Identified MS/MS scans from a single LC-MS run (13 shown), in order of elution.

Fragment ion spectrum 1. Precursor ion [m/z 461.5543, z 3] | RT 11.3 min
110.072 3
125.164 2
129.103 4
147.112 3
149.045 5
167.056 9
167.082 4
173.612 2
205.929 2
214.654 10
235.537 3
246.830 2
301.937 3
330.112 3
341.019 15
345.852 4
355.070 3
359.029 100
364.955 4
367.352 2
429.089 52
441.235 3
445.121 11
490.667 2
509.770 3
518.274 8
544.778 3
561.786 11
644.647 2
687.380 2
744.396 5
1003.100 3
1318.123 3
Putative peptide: EMSPGHGPGETRK
Estimated confidence: 90%
Modified residues: none | Formula: C56H91N19O20S | Calculated mass: 1381.6408 Da | Precursor error: +0.2 ppm | Backbone bonds with an ion: 6 of 12 | Source protein: Band 4.1-like protein 2 (Epb41l2, O70318) | Neutral mass: 1381.641 Da | Residues whose order the peaks leave open: E1-M2, P4-G5, P8-R12
Peak labels: y11²⁺ at 561.786 | y10²⁺ at 518.274 | y7 at 744.396 | y10³⁺ at 345.852 | y1-H2O at 129.103 | immonium H at 110.072 | b3-H2O at 330.112 | y8²⁺ at 441.235 | y1 at 147.112 | y6 at 687.380

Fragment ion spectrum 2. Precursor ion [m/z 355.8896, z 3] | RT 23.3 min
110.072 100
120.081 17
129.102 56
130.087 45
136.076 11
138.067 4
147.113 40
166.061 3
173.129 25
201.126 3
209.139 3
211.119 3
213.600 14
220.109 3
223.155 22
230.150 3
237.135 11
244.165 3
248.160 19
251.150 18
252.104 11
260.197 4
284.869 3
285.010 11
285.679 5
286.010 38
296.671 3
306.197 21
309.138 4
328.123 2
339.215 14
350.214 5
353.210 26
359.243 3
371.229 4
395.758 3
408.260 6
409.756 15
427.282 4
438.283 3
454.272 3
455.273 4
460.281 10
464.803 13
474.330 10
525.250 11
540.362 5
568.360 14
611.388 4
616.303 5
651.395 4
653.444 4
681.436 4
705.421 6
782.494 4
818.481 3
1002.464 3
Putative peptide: HLGGRAIITK
Estimated confidence: 99%
Modified residues: none | Formula: C47H84N16O12 | Calculated mass: 1064.6455 Da | Precursor error: +1.4 ppm | Backbone bonds with an ion: 6 of 9 | Source protein: Aconitate hydratase, mitochondrial (Aco2, Q99KI0) | Neutral mass: 1064.647 Da | Residues whose order the peaks leave open: G3-A6
Peak labels: immonium H at 110.072 | y1-H2O at 129.102 | y1-NH3 at 130.087 | y1 at 147.113 | b7²⁺ at 353.210 | a2 at 223.155 | y2 at 248.160 | b2 at 251.150 | b8²⁺ at 409.756 | y9²⁺ at 464.803 | y4 at 474.330 | b9²⁺ at 460.281 | y8²⁺ at 408.260 | b7 at 705.421 | parent-NH3³⁺ at 350.214 | y7-NH3²⁺ at 371.229 | b6²⁺ at 296.671 | y2-H2O at 230.150

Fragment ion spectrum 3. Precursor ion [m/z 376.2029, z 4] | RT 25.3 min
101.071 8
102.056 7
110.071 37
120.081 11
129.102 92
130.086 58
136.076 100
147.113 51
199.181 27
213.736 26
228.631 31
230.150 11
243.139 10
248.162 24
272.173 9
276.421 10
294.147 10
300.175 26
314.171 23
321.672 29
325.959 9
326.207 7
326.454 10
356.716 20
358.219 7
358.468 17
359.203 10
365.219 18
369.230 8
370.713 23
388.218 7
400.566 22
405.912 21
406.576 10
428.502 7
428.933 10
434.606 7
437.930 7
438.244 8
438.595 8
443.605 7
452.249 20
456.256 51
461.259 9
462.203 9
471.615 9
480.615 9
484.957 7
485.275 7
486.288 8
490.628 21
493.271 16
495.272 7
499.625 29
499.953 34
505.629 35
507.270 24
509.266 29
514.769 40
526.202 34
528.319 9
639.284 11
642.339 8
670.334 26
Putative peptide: RDARQIYNPPSGK
Estimated confidence: 99%
Modified residues: none | Formula: C64H104N22O20 | Calculated mass: 1500.7797 Da | Precursor error: +1.8 ppm | Backbone bonds with an ion: 6 of 12 | Source protein: Apoptosis inhibitor 5 (Api5, O35841) | Neutral mass: 1500.782 Da | Residues whose order the peaks leave open: R1-Q5, P10-G12
Peak labels: immonium Y at 136.076 | y1-H2O at 129.102 | y1-NH3 at 130.086 | y1 at 147.113 | b8²⁺ at 509.266 | b5²⁺ at 314.171 | b6²⁺ at 370.713 | b7²⁺ at 452.249 | y5²⁺ at 243.139 | immonium Q at 101.071 | y4 at 388.218 | y5 at 485.275

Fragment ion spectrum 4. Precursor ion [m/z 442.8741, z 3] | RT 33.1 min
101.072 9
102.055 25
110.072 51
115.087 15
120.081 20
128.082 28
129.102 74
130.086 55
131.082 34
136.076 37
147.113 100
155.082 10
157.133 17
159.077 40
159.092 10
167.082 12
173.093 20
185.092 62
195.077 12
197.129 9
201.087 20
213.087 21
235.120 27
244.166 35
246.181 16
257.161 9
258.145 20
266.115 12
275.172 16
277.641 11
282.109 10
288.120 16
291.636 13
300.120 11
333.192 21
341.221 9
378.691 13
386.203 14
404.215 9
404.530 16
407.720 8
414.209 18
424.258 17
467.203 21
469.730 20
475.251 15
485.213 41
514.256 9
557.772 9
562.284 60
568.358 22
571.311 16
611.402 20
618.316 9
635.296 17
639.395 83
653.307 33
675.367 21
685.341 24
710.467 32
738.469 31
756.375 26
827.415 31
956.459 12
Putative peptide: DPSAEAANTHWK
Estimated confidence: 99%
Modified residues: none | Formula: C57H83N17O20 | Calculated mass: 1325.6000 Da | Precursor error: +0.3 ppm | Backbone bonds with an ion: 9 of 11 | Source protein: Rab3 GTPase-activating protein non-catalytic subunit (Rab3gap2, Q8BMG7) | Neutral mass: 1325.600 Da | Residues whose order the peaks leave open: N8-H10
Peak labels: y1 at 147.113 | y1-H2O at 129.102 | a2 at 185.092 | y1-NH3 at 130.086 | immonium H at 110.072 | y7 at 827.415 | y6 at 756.375 | immonium E at 102.055 | y5 at 685.341 | y2 at 333.192 | b2 at 213.087 | y8-H2O²⁺ at 469.730 | y7²⁺ at 414.209 | y11³⁺ at 404.530 | int SAE at 288.120 | y6²⁺ at 378.691 | y8 at 956.459 | b2-H2O at 195.077 | b3 at 300.120 | y4-NH3²⁺ at 277.641 | b3-H2O at 282.109 | immonium W at 159.092 | y9²⁺ at 514.256 | y10²⁺ at 557.772
Apparently also in the isolation window: PHSYPALSAEQK [z=3] - b2 at 235.120 | y2 at 275.172 | y3 at 404.215 | y4 at 475.251 | b4 at 485.213 | y5 at 562.284 | b6 at 653.307 | y6 at 675.367

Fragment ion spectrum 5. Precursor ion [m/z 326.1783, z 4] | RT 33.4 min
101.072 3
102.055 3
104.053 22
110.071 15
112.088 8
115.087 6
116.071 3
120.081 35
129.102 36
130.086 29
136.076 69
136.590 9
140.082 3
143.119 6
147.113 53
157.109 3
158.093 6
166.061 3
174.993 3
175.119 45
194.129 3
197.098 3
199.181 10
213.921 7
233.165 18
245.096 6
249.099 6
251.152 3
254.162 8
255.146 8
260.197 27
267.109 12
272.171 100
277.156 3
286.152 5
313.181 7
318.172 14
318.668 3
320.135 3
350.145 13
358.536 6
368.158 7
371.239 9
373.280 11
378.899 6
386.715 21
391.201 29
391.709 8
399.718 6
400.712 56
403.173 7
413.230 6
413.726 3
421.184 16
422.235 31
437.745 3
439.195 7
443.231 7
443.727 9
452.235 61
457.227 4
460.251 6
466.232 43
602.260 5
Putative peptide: REPNRFMVPR
Estimated confidence: 99%
Modified residues: none | Formula: C56H92N20O14S | Calculated mass: 1300.6823 Da | Precursor error: +1.4 ppm | Backbone bonds with an ion: 6 of 9 | Source protein: Glycogen phosphorylase, muscle form (Pygm, Q9WUB3) | Neutral mass: 1300.684 Da | Residues whose order the peaks leave open: R1-E2, N4-F6
Peak labels: y2 at 272.171 | b6²⁺ at 400.712 | y1 at 175.119 | b7²⁺ at 466.232 | immonium F at 120.081 | immonium M at 104.053 | b5-H2O²⁺ at 318.172 | y3 at 371.239 | y2²⁺ at 136.590 | y2-H2O at 254.162 | y2-NH3 at 255.146 | immonium R-NH3 at 112.088 | b6-H2O²⁺ at 391.709 | y1-NH3 at 158.093 | y7²⁺ at 460.251 | b2 at 286.152 | b7-H2O²⁺ at 457.227 | b5-NH3²⁺ at 318.668 | y1-H2O at 157.109 | immonium E at 102.055

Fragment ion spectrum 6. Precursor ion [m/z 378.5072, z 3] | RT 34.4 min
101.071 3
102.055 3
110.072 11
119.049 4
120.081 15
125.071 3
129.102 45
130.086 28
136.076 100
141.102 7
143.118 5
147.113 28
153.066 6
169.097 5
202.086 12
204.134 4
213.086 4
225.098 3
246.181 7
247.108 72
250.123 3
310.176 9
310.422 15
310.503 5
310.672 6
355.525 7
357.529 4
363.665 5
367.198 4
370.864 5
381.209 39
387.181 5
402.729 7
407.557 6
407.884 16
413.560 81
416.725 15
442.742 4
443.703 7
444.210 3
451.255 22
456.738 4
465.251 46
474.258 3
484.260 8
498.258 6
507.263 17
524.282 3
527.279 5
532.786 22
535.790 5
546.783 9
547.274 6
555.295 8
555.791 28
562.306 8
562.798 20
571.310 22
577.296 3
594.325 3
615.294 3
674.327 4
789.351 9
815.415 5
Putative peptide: QNFEDLHCK
Estimated confidence: 90%
Modified residues: none | Formula: C48H72N14O16S | Calculated mass: 1132.4971 Da | Precursor error: +2.3 ppm | Backbone bonds with an ion: 4 of 8 | Source protein: Rab GTPase-activating protein 1 (Rabgap1, A2AWA9) | Neutral mass: 1132.500 Da | Residues whose order the peaks leave open: Q1-E4, D5-L6
Peak labels: y1-H2O at 129.102 | y1-NH3 at 130.086 | y1 at 147.113 | immonium F at 120.081 | immonium H at 110.072 | y3 at 387.181 | y6-H2O²⁺ at 363.665 | immonium E at 102.055 | b2-H2O at 225.098 | y5 at 615.294 | y2 at 250.123 | a1 at 101.071

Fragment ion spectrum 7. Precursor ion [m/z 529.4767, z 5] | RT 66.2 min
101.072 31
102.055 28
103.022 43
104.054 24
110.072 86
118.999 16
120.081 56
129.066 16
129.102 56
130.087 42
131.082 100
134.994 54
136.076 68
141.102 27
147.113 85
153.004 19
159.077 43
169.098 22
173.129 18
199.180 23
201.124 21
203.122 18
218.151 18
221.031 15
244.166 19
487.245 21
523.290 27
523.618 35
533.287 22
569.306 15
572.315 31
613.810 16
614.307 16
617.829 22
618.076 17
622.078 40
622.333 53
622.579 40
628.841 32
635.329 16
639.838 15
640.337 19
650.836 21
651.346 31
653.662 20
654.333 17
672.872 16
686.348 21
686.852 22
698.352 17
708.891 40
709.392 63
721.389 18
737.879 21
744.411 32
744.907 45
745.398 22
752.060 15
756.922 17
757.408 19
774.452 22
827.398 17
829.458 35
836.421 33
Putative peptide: SAVRTGISEGHTVYIVHDGFEGLAK
Estimated confidence: 90%
Modified residues: none | Formula: C117H183N33O37 | Calculated mass: 2642.3453 Da | Precursor error: +0.7 ppm | Backbone bonds with an ion: 8 of 24 | Source protein: ATP-dependent 6-phosphofructokinase, liver type (Pfkl, P12382) | Neutral mass: 2642.347 Da | Residues whose order the peaks leave open: S1-A2, V3-G6, S8-V16, G19-L23
Peak labels: a2 at 131.082 | immonium H at 110.072 | y1 at 147.113 | immonium Y at 136.076 | y1-H2O at 129.102 | immonium F at 120.081 | b2 at 159.077 | y1-NH3 at 130.087 | y8 at 836.421 | b6 at 572.315 | immonium E at 102.055 | y2-NH3 at 201.124 | y9²⁺ at 487.245 | y18³⁺ at 653.662 | b13-NH3²⁺ 13C at 640.337 | y2 at 218.151 | y7 at 721.389 | b13-NH3²⁺ at 639.838

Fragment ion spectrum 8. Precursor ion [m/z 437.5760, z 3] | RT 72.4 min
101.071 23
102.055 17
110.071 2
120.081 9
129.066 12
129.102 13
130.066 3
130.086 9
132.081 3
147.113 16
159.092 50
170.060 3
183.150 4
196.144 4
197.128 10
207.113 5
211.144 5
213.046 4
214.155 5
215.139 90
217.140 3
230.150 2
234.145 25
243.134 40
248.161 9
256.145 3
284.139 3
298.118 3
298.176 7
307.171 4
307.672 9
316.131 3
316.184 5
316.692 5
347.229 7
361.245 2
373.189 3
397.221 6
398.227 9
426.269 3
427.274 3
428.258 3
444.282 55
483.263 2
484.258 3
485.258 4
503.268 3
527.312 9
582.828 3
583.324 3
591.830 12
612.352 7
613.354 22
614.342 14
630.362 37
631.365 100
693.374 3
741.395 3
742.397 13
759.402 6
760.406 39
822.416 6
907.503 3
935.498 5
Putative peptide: GAEFREFLLTK
Estimated confidence: 90%
Modified residues: none | Formula: C61H95N15O17 | Calculated mass: 1309.7030 Da | Precursor error: +2.4 ppm | Backbone bonds with an ion: 5 of 10 | Source protein: Rap1 GTPase-activating protein 2 (Rap1gap2, Q5SVL6) | Neutral mass: 1309.706 Da | Residues whose order the peaks leave open: G1-A2, F4-L8
Peak labels: a2 at 101.071 | immonium E at 102.055 | y1 at 147.113 | y1-H2O at 129.102 | y9²⁺ at 591.830 | b2 at 129.066 | immonium F at 120.081 | y2 at 248.161 | y8²⁺ at 527.312 | y1-NH3 at 130.086 | y9-H2O²⁺ 13C at 583.324 | y9-H2O²⁺ at 582.828 | y2-H2O at 230.150 | y3 at 361.245

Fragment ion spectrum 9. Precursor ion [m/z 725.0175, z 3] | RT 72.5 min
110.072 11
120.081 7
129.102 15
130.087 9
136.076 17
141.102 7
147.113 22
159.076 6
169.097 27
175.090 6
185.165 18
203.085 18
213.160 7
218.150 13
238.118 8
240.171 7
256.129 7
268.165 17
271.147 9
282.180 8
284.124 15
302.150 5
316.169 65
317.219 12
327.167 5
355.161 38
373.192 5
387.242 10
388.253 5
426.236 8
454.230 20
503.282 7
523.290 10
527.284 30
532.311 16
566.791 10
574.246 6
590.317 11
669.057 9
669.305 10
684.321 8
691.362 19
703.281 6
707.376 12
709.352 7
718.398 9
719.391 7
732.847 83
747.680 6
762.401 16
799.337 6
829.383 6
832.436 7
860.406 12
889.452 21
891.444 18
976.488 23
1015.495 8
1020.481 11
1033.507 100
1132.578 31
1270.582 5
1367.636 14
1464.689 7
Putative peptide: DAPAVPSAPPSYEEATSGEGLK
Estimated confidence: 99%
Modified residues: none | Formula: C94H145N23O36 | Calculated mass: 2172.0223 Da | Precursor error: +3.9 ppm | Backbone bonds with an ion: 14 of 21 | Source protein: Protein lifeguard 2 (Faim2, Q8K097) | Neutral mass: 2172.031 Da | Residues whose order the peaks leave open: D1-P3, P6-A8, S11-Y12, G18-E19, G20-L21
Peak labels: y14²⁺ at 732.847 | b4 at 355.161 | y1 at 147.113 | b5 at 454.230 | y7 at 691.362 | y9 at 891.444 | immonium Y at 136.076 | int PAV at 268.165 | y8 at 762.401 | b3 at 284.124 | y1-H2O at 129.102 | y13 at 1367.636 | y17²⁺ at 860.406 | y3 at 317.219 | y6 at 590.317 | y10 at 1020.481 | int PAVPSA at 523.290 | y1-NH3 at 130.087 | a5 at 426.236 | y13²⁺ at 684.321 | y5 at 503.282 | a3 at 256.129 | b8 at 709.352 | y14 at 1464.689 | a2 at 159.076 | a4 at 327.167 | y12 at 1270.582 | y8-NH3²⁺ at 373.192
Apparently also in the isolation window: VCIVGSGNWGSAVAK [z=2] - b2 at 203.085 | y2 at 218.150 | b3 at 316.169 | y4 at 388.253 | y6 at 532.311 | y8 at 832.436 | y9 at 889.452 | y10 at 976.488 | y11 at 1033.507 | y12 at 1132.578

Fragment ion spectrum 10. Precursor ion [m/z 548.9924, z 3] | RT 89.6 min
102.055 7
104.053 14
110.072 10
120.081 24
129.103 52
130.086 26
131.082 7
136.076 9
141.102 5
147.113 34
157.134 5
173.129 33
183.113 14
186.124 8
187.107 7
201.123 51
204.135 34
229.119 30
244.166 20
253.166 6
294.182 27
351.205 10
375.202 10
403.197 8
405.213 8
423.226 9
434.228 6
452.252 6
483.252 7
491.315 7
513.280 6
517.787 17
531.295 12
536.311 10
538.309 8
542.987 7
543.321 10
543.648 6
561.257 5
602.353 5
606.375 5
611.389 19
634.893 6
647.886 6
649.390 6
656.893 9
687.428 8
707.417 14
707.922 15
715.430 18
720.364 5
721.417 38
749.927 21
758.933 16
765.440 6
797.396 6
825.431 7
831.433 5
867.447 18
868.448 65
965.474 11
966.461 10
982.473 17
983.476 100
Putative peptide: LRLIDTLRMVTEGK
Estimated confidence: 90%
Modified residues: none | Formula: C71H129N21O21S | Calculated mass: 1643.9393 Da | Precursor error: +9.8 ppm | Backbone bonds with an ion: 6 of 13 | Source protein: 26S proteasome non-ATPase regulatory subunit 12 (Psmd12, Q9D8W5) | Neutral mass: 1643.955 Da | Residues whose order the peaks leave open: L1-D5, T6-R8, M9-V10
Peak labels: y1-H2O at 129.103 | b12²⁺ at 721.417 | y1 at 147.113 | y2 at 204.135 | y1-NH3 at 130.086 | b13²⁺ at 749.927 | b5 at 611.389 | y9²⁺ at 517.787 | immonium M at 104.053 | parent-H2O³⁺ 13C at 543.321 | b11²⁺ at 656.893 | y2-H2O at 186.124 | parent-H2O³⁺ at 542.987 | immonium E at 102.055 | y2-NH3 at 187.107 | b8²⁺ at 491.315 | y4 at 434.228 | b2-NH3 at 253.166 | b11-H2O²⁺ at 647.886 | b10²⁺ at 606.375

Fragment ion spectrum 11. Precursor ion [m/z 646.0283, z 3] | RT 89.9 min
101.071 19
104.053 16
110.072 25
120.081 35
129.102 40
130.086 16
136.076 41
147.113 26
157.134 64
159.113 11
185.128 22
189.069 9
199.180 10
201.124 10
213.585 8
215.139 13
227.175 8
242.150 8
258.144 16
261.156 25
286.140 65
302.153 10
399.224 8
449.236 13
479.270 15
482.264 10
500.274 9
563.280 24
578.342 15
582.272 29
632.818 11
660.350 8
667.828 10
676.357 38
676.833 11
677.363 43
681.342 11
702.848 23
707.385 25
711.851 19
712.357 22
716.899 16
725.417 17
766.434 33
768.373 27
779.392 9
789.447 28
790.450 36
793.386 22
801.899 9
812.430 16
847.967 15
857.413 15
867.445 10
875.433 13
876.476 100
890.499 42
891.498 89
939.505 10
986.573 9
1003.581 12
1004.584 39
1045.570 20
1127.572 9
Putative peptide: ALGYVLDRIIDQRFEK
Estimated confidence: 90%
Modified residues: none | Formula: C88H142N24O25 | Calculated mass: 1935.0578 Da | Precursor error: +2.7 ppm | Backbone bonds with an ion: 6 of 15 | Source protein: Inositol polyphosphate-5-phosphatase A (Inpp5a, Q7TNC9) | Neutral mass: 1935.063 Da | Residues whose order the peaks leave open: A1-L2, L6-D11, Q12-E15
Peak labels: y14²⁺ at 876.476 | a2 at 157.134 | immonium Y at 136.076 | y1-H2O at 129.102 | immonium F at 120.081 | y12²⁺ at 766.434 | y1 at 147.113 | y5 at 707.385 | b2 at 185.128 | immonium Q at 101.071 | y11²⁺ at 716.899 | y1-NH3 at 130.086 | y2-H2O at 258.144 | y13²⁺ at 847.967 | b3 at 242.150

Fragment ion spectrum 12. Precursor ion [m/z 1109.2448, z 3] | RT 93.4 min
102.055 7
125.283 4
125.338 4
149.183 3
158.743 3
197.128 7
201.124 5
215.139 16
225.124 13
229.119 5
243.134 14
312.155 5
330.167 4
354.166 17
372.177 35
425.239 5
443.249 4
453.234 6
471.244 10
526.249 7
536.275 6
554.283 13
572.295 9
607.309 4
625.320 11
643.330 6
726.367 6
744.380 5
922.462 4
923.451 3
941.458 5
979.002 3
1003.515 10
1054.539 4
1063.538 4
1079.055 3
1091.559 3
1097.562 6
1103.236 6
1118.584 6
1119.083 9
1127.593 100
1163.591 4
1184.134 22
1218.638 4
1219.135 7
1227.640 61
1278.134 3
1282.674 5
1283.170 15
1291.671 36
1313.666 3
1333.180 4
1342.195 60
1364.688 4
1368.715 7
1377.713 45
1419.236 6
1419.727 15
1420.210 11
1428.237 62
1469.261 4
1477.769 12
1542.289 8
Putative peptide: EIEVTATQSIPSLLLEETPRDGVSRQEEAK
Estimated confidence: 90%
Modified residues: none | Formula: C141H237N39O53 | Calculated mass: 3324.7049 Da | Precursor error: +2.3 ppm | Backbone bonds with an ion: 13 of 29 | Neutral mass: 3324.713 Da | Residues whose order the peaks leave open: E1-I2, S12-L13, L15-D21, G22-K30
Peak labels: y20²⁺ at 1127.593 | y26²⁺ at 1428.237 | y22²⁺ at 1227.640 | y24²⁺ at 1342.195 | y25²⁺ at 1377.713 | y23²⁺ at 1291.671 | b3 at 372.177 | y21²⁺ at 1184.134 | b3-H2O at 354.166 | a2 at 215.139 | y26-NH3²⁺ at 1419.727 | y23-NH3²⁺ at 1283.170 | b2 at 243.134 | b5-H2O at 554.283 | b2-H2O at 225.124 | y27²⁺ at 1477.769 | b6-H2O at 625.320 | y9 at 1003.515 | b4 at 471.244 | b5 at 572.295 | y20-NH3²⁺ at 1119.083 | y28²⁺ at 1542.289 | y25-H2O²⁺ at 1368.715 | y22-NH3²⁺ at 1219.135 | a1 at 102.055 | b7-H2O at 726.367 | parent-H2O³⁺ at 1103.236 | y26-H2O²⁺ at 1419.236 | b4-H2O at 453.234 | b6 at 643.330 | y20-H2O²⁺ at 1118.584 | b7 at 744.380 | y2-NH3 at 201.124 | b9-H2O at 941.458 | y23-H2O²⁺ at 1282.674 | int EV at 229.119 | y24-H2O²⁺ at 1333.180 | y22-H2O²⁺ at 1218.638 | a4 at 443.249 | y3-NH3 at 330.167 | y16²⁺ at 922.462 | b10-H2O at 1054.539 | y27-NH3²⁺ at 1469.261 | y17²⁺ at 979.002 | y19²⁺ at 1079.055

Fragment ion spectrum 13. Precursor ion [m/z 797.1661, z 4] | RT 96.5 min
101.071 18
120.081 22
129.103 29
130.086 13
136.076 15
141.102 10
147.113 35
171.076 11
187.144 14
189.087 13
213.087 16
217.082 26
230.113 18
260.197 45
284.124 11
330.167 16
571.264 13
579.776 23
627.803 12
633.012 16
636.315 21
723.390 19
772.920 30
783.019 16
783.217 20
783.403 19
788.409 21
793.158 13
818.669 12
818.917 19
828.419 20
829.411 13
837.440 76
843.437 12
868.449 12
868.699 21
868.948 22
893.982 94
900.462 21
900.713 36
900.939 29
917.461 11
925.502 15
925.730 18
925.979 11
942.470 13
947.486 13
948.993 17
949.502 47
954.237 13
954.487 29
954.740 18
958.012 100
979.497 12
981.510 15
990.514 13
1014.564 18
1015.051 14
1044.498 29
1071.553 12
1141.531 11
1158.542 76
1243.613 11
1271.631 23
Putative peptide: TDIVRENTDNIQLEVARLSTEGNLEDLK
Estimated confidence: 99%
Modified residues: none | Formula: C133H225N39O51 | Calculated mass: 3184.6212 Da | Precursor error: +4.4 ppm | Backbone bonds with an ion: 14 of 27 | Source protein: Adhesion G protein-coupled receptor L3 (Adgrl3, Q80TS3) | Neutral mass: 3184.635 Da | Residues whose order the peaks leave open: T1-D2, V4-N7, T8-D9, A16-T20, G22-D26
Peak labels: y17²⁺ at 958.012 | y16²⁺ at 893.982 | b10 at 1158.542 | y15²⁺ at 837.440 | y17-NH3²⁺ at 949.502 | y2 at 260.197 | y1 at 147.113 | y14²⁺ at 772.920 | y1-H2O at 129.103 | b9 at 1044.498 | b2 at 217.082 | b11 at 1271.631 | b10²⁺ at 579.776 | b11²⁺ at 636.315 | y7 at 788.409 | b7 at 828.419 | y13²⁺ at 723.390 | immonium Q at 101.071 | y18²⁺ at 1014.564 | y17-H2O²⁺ at 948.993 | b3 at 330.167 | y26³⁺ at 990.514 | y1-NH3 at 130.086 | a2 at 189.087 | b10-NH3²⁺ at 571.264 | b11-NH3²⁺ at 627.803 | y8 at 917.461

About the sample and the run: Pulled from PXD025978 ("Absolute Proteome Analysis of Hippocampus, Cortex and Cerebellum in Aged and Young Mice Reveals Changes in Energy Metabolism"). Sample species: Mus musculus. Label-free total protein approach proteomics comparing young (1 month) and aged (22 month) mouse brains. Hippocampus, frontal cortex and cerebellum from five animals per age group were analysed to assess age-related changes in energy metabolism and neurotransmission proteins. Sample conditions: strain: C57BL/10J; extract: SDS lysate, MED FASP LysC and trypsin digest. The peptides come from proteins digested with trypsin. Fragmentation: HCD; instrument: Q Exactive HF.